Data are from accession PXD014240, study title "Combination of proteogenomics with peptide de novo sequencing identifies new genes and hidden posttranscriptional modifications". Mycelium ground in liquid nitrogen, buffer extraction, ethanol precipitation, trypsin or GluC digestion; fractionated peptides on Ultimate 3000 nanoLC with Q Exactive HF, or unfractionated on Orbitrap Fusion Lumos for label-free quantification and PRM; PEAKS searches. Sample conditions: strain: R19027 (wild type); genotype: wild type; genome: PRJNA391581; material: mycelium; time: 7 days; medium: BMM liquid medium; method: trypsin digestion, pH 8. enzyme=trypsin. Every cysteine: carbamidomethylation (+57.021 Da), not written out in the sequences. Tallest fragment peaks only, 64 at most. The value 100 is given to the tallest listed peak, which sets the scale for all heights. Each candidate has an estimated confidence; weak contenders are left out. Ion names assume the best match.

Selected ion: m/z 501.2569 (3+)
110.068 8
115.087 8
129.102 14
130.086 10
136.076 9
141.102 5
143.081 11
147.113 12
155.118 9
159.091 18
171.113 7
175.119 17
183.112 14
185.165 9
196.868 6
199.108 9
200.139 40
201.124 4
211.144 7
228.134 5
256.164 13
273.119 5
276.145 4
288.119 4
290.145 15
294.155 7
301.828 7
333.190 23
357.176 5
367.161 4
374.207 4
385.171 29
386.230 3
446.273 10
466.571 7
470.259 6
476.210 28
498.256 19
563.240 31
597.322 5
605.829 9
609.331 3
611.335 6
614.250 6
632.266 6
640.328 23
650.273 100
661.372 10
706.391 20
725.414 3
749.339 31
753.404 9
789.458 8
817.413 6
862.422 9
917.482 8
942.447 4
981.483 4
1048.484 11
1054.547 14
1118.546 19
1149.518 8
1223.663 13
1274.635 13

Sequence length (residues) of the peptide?
12 residues in total.

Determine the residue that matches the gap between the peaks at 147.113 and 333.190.
That is a gap of 186.077, so it matches tryptophan (W) (residue mass 186.079).

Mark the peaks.
y1 +K 147.113
y2 +W 333.190
y3 +L 446.273
y4 +Y 609.331
y5 +P 706.391
y7 +M[Oxidation]Q 981.483
y8 +H 1118.546
y10 +GV 1274.635
b2 +NL 228.134
y1-H2O 129.102
y1-NH3 130.086
y6-NH3 817.413
y7-CH4SO 917.482
y8-CH4SO 1054.547
a2 200.139
internal-GVH 294.155
internal-PYL 374.207
Y immonium 136.076
W immonium 159.091

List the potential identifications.
NLGVHM[Oxidation]QPYLWK (near certain)

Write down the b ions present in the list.
b2.

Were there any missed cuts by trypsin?
Missed sites: 0.

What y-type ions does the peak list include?
y1, y2, y3, y4, y5, y7, y8 and y10.